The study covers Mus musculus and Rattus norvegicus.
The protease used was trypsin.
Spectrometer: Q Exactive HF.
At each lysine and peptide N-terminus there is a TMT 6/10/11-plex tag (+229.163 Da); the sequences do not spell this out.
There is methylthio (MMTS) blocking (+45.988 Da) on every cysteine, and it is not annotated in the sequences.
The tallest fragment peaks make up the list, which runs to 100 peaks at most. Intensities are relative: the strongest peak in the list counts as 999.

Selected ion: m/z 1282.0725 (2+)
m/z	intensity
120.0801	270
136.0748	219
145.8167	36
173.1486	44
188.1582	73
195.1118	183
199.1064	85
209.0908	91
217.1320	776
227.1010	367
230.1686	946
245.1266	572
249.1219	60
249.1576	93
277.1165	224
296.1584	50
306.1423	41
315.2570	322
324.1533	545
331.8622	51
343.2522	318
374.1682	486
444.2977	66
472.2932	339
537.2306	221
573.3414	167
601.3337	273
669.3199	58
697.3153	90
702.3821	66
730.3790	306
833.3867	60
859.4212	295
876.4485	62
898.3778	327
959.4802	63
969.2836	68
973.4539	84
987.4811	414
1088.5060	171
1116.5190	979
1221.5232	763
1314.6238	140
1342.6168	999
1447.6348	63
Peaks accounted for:
| m/z | ion |
|---|---|
| 898.3778 | y7 |
| 1221.5232 | y10 |
| 343.2522 | b1 |
| 472.2932 | b2 |
| 601.3337 | b3 |
| 730.3790 | b4 |
| 859.4212 | b5 |
| 987.4811 | b6 |
| 1116.5190 | b7 |
| 1342.6168 | b9 |
| 315.2570 | a1 |
| 444.2977 | a2 |
| 573.3414 | a3 |
| 702.3821 | a4 |
| 959.4802 | a6 |
| 1314.6238 | a9 |
| 195.1118 | int PP |
| 199.1064 | int EP-CO |
| 209.0908 | int EP-H2O |
| 217.1320 | int PF-CO |
| 227.1010 | int EP |
| 245.1266 | int PF |
| 249.1219 | int FE-CO |
| 277.1165 | int FE |
| 306.1423 | int PEP-H2O |
| 324.1533 | int PEP |
| 374.1682 | int EPF |
| 537.2306 | int PFEY |
| 697.3153 | int PPEPFE |
| 120.0801 | imm(F) |
| 136.0748 | imm(Y) |
| 230.1686 | cleaved tag |
Sequence: IEEEEQEPEPPEPFEYIDD
Certainty: high, 99%
Explained intensity: 92%
Bonds covered: 9 of 18
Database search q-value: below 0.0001
Precursor neutral mass: 2562.130 Da
Order not shown by the fragments: P8-E9, P10-E12, P13-D19